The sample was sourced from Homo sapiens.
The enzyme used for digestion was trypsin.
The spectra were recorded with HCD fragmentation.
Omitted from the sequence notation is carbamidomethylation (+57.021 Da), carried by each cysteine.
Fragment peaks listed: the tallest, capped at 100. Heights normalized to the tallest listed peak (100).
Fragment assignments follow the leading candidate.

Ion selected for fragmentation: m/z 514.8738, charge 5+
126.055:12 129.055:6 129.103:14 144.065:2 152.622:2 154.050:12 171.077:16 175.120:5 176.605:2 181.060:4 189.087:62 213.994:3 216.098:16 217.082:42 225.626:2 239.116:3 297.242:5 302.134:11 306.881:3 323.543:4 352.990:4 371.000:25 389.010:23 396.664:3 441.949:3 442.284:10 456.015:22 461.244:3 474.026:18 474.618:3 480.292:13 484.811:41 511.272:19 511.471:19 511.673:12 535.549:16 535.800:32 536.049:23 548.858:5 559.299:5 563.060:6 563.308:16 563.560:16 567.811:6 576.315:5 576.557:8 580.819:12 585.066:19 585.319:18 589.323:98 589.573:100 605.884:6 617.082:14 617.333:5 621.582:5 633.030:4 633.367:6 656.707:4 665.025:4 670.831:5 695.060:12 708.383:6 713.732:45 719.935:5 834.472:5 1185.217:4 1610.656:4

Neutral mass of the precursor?
2569.333 Da, from (m/z − 1.00728) × 5.

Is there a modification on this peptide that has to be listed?
Nope.

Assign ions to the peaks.
175.120 (y1+ +R), 484.811 (y8++), 323.543 (y8+++), 548.858 (y9++ +K), 605.884 (y10++ +N), 441.949 (y11+++ +L), 719.935 (y12++ +D), 480.292 (y12+++), 834.472 (y14++ +ND), 633.030 (y16+++ +TK), 656.707 (y17+++ +A), 713.732 (y19+++ +GN), 217.082 (b2+ +SE), 189.087 (a2+), 511.272 (precursor-H2O^5), 511.471 (precursor-NH3^5), 511.673 (precursor-NH3^5 isotope), 633.367 (y16+++ isotope)

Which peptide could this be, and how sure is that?
SESQGNATKNDDLNKPINKGRKR (99%)

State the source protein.
Sister chromatid cohesion protein PDS5 homolog A (PDS5A, Q29RF7), residues 1276 to 1298.